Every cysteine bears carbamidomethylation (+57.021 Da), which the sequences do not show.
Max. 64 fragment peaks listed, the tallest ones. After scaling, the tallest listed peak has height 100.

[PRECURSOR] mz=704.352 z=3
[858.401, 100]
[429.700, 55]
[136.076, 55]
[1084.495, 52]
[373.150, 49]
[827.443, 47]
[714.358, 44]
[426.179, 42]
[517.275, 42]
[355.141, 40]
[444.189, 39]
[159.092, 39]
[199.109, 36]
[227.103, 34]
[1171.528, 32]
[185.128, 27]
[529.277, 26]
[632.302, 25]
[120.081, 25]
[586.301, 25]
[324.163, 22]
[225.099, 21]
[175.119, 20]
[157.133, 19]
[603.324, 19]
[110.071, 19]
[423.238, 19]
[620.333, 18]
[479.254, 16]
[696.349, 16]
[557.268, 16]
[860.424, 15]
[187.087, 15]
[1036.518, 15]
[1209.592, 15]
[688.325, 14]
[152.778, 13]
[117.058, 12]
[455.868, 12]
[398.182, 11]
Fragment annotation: 110.071 immonium H, 136.076 immonium Y, 175.119 y1, 199.109 int PE-CO, 225.099 b2, 227.103 int PE, 423.238 b4, 429.700 y8++, 517.275 y5, 586.301 b5, 632.302 y6, 696.349 b6-H2O, 714.358 b6, 827.443 b7, 858.401 y8, 1084.495 y10, 1171.528 y11
Candidate: SHVVYQLLSPEPEDGVEGR [secure]
PTMs: none | Molecular formula: C92H143N25O32 | Calculated mass: 2110.0331 Da | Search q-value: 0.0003 | Measured neutral mass: 2110.034 Da | Residues whose order the peaks leave open: S1-H2, P10-E11, P12-E13, G15-G18

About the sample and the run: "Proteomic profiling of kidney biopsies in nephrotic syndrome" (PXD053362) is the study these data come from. The origin of the sample is Homo sapiens. Conditions of this sample: material: laser-microdissected kidney biopsy tissue (FFPE); clinical group: idiopathic nephrotic syndrome. Protein cleavage by trypsin. Run on Orbitrap Exploris 480, fragmented with HCD.